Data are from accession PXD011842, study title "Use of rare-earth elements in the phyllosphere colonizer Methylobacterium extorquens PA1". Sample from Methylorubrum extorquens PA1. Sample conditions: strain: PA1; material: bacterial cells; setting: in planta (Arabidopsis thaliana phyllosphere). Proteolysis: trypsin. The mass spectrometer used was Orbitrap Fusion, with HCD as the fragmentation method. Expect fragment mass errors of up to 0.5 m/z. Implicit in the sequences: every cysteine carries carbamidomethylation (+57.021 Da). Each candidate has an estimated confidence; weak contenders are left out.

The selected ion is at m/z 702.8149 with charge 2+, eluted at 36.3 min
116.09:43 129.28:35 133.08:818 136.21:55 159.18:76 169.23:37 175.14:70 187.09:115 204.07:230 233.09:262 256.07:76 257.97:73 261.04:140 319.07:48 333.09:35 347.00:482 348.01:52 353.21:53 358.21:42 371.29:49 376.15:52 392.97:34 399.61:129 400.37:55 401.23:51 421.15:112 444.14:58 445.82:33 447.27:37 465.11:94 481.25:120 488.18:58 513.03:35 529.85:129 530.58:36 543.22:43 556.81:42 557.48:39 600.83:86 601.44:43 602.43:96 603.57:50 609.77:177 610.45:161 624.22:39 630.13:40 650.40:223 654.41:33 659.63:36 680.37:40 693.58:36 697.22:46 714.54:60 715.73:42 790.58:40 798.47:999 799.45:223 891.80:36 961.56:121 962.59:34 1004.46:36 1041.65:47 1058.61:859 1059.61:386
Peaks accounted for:
798.47,y7
1058.61,y9
347.00,b3
1059.61,y9 iso1
799.45,y7 iso1
609.77,y10++
529.85,y9++
399.61,y7++
961.56,y8
481.25,y8++
187.09,b2
602.43,y5
600.83,y10-H2O++
159.18,a2
175.14,y1
488.18,y4
444.14,b4
136.21,imm Y
401.23,y3
603.57,y5 iso1
319.07,a3
1041.65,y9-NH3
169.23,b2-H2O
1004.46,b9
962.59,y8 iso1
Likeliest peptide: DACPYPVNSPER [near certain, 99%]
PTMs: only the fixed ones
Chemical formula: C59H89N17O21S
Monoisotopic mass: 1403.6140 Da
Cleavages seen: 8 of 11